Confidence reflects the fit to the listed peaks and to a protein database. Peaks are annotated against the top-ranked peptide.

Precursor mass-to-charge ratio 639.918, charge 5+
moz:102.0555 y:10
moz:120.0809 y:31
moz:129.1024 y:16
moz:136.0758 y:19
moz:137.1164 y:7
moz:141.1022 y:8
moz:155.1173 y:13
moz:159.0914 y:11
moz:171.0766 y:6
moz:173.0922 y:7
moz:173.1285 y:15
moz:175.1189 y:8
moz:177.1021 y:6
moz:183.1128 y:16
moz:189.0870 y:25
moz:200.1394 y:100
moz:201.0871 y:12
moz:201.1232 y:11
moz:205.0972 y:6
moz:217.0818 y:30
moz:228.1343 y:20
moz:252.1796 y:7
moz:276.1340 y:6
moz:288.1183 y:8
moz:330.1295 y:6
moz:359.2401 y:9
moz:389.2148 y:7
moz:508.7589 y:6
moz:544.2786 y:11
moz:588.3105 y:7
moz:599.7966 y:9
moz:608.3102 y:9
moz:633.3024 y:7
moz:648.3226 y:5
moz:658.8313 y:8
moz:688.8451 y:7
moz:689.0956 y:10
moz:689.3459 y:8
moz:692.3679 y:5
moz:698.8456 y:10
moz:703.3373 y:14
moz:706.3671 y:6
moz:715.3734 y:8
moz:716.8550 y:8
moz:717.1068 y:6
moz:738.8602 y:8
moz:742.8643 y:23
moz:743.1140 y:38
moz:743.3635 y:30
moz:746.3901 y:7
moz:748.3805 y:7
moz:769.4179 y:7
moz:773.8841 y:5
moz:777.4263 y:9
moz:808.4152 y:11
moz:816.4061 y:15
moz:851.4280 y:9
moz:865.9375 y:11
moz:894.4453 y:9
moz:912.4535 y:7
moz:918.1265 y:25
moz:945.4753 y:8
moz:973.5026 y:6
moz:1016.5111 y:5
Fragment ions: 200.1394 -> a2 | 217.0818 -> int(SE) | 918.1265 -> y24^3 | 189.0870 -> int(SE-CO) | 228.1343 -> b2 | 136.0758 -> Imm-Y | 183.1128 -> int(IS-H2O) | 816.4061 -> y15^2 | 173.1285 -> int(IS-CO) | 703.3373 -> y6 | 201.0871 -> int(EA) | 544.2786 -> y10^2 | 159.0914 -> Imm-W | 201.1232 -> int(IS) | 865.9375 -> y16^2 | 808.4152 -> y21^3 | 102.0555 -> Imm-E | 359.2401 -> y3 | 608.3102 -> y11^2 | 894.4453 -> y23^3 | 851.4280 -> y22^3 | 599.7966 -> y11-NH3^2 | 175.1189 -> y1 | 288.1183 -> int(SEA) | 715.3734 -> y13^2 | 658.8313 -> y12^2 | 945.4753 -> y8 | 173.0922 -> int(EA-CO) | 588.3105 -> y5 | 746.3901 -> y20^3 | 706.3671 -> y13-H2O^2 | 973.5026 -> y18^2 | 330.1295 -> int(EAE) | 508.7589 -> y9^2 | 773.8841 -> b13-H2O^2 | 1016.5111 -> y9
Peptide: NISEAEEWYKSKVSDLTQAANKN[+0.9840]NDALR
How sure: fairly confident
Not ruled out: NISEAEEWYKSKVSDLTQAANKNN[+0.9840]DALR (doubtful)
The peaks do not settle the modification site.
Calculated monoisotopic mass: 3194.5480 Da; Intensity explained: 62%; Backbone bonds with an ion: 19 of 27; Protein match: Desmin (DES, P17661); Protein's organism: Homo sapiens; Neutral mass: 3194.554 Da; Stretches of unproven order: N1-I2, S3-E4, Y9-K10, S11-K12, S14-D15, N21-K22, N24-D25, A26-L27

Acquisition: The sample originates from Homo sapiens. Sample conditions: material: prostate tissue, FFPE radical prostatectomy; extract: whole cell protein extract, FASP digest; method: super-SILAC spike-in, SAX fractionation, Q Exactive. Proteolysis: trypsin. Fragmentation: HCD.